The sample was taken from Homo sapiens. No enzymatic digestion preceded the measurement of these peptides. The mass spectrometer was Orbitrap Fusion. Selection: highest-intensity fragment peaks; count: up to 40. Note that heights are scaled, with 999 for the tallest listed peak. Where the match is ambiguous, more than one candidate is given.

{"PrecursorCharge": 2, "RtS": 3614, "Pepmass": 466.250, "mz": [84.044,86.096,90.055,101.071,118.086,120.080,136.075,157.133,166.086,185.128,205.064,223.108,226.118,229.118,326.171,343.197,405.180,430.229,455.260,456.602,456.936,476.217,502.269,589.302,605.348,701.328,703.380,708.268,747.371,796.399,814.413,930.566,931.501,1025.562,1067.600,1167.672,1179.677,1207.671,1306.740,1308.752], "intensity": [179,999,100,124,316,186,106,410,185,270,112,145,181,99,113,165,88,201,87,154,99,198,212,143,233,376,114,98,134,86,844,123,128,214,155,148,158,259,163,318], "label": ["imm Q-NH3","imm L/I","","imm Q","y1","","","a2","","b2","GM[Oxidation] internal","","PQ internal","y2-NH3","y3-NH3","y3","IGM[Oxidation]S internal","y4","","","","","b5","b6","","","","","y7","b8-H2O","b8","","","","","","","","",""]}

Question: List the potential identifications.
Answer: ALIGM[Oxidation]SPQV
Posterior probability: 99%
Alternatives: none found